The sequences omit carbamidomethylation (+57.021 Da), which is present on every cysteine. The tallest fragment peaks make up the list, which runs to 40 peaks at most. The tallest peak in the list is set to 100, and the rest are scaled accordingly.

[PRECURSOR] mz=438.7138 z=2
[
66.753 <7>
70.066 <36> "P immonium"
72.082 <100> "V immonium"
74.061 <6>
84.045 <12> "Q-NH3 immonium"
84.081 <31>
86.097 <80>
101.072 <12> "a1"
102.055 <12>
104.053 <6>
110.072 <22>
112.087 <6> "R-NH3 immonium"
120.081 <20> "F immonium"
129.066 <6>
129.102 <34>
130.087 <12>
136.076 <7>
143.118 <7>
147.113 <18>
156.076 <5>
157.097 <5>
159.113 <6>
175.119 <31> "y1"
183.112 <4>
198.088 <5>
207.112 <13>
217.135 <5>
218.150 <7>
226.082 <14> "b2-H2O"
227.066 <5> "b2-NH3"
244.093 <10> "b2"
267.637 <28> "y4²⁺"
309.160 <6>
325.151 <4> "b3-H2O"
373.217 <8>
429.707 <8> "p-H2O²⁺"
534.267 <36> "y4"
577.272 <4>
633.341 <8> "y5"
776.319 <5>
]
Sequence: QDVPFDR
P(correct): 95%
Mods: none; Elemental formula: C38H57N11O13; Bond coverage: 3 of 6; Protein's organism: Myxococcus xanthus; Observed mass: 875.413 Da; Residues whose order the peaks leave open: Q1-D2, P4-D6

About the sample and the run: The sample derives from Myxococcus xanthus DK 1622. Experimental condition: strain: DK1622 derivative. Protease used: trypsin. Instrument | Q Exactive.